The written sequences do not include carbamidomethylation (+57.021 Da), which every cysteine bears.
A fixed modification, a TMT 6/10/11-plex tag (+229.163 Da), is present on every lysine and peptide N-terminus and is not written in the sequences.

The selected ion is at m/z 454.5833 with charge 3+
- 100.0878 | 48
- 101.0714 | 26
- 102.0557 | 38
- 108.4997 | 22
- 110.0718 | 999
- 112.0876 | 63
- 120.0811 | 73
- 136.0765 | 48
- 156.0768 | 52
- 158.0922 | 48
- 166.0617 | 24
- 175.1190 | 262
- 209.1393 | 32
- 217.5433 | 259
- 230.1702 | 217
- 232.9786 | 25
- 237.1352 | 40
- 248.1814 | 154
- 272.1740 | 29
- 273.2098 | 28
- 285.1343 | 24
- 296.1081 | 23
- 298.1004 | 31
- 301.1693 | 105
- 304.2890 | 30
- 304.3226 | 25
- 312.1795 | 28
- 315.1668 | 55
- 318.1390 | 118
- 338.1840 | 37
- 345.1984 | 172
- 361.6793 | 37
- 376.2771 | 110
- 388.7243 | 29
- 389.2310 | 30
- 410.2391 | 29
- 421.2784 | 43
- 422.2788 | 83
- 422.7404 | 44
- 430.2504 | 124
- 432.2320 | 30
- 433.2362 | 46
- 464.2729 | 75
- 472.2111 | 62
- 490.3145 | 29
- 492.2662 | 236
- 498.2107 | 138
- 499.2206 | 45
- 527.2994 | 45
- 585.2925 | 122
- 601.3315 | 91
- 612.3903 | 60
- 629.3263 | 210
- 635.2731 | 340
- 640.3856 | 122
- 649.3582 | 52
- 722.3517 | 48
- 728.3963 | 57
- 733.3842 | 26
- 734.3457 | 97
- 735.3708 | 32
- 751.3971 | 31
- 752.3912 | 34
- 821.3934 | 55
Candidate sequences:
1. AEPLHLCHR (prob. 0.99)
Precursor mass error: +3.2 ppm | Cleavages seen: 7 of 8 | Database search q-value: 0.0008 | Source protein: Pseudouridylate synthase RPUSD4, mitochondrial (Rpusd4, Q4QQT0)
Peak labels: y(1)+ at 175.12; y(2)+ at 312.18; y(3)+ at 472.21; y(4)+ at 585.29; y(5)+ at 722.35; y(5)++ at 361.68; b(2)+ at 430.25; b(3)+ at 527.30; b(4)+ at 640.39; b(5)++ at 389.23; y(1)-NH3+ at 158.09; a(1)+ at 273.21; a(4)+ at 612.39; immonium E at 102.06; immonium H at 110.07; immonium R-NH3 at 112.09; whole tag at 230.17
Likely co-fragmented peptide: DFHVHCYR [z=3] - y(2)+ at 338.18; b(2)+ at 492.27; y(3)+ at 498.21; b(3)+ at 629.33; y(4)+ at 635.27; b(4)+ at 728.40; y(5)+ at 734.35

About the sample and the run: Sample organism: Rattus norvegicus. Sample details: material: adenohypophysis; multiplexed conditions: negative control and GnRH (gonadorelin) treated. The protease here was trypsin. Fragmentation by HCD; spectra measured on Q Exactive HF.